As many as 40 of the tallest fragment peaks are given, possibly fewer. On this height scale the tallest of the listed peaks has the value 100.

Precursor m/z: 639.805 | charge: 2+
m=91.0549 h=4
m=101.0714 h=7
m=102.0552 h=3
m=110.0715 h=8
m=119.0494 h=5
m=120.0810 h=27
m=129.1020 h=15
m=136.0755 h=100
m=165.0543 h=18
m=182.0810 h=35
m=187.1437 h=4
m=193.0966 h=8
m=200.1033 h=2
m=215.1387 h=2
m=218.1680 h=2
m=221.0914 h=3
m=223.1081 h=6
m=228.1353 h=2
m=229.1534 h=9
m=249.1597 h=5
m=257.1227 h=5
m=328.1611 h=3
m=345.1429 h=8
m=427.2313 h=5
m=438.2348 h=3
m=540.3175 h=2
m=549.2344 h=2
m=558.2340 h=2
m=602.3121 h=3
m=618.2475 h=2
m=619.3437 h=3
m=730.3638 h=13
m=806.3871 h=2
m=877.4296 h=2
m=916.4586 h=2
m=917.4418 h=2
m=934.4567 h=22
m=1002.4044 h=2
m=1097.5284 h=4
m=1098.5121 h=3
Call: KLDSSAQFGYY
Conf.: very high
Chemical formula: C59H83N13O19; Matched intensity: 67%; Bond coverage: 5 of 10; Taxon: Homo sapiens; Observed mass: 1277.595 Da; Order not fixed by the main ion series: K1-A6
Labelled peaks:
101.0714  Q immonium
120.0810  F immonium
136.0755  Y immonium
182.0810  y1
193.0966  internal GY-CO
200.1033  internal AQ
221.0914  internal GY
345.1429  y2
549.2344  y4
602.3121  b6
730.3638  b7
877.4296  b8
916.4586  b9-H2O
917.4418  b9-NH3
934.4567  b9
1097.5284  b10

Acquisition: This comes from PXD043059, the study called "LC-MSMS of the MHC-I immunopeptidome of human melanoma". Species: Homo sapiens. Sample conditions: extract: MHC class I immunoprecipitated peptides. Peptides analyzed as is, no protease digest. Analysis was carried out on orbitrap.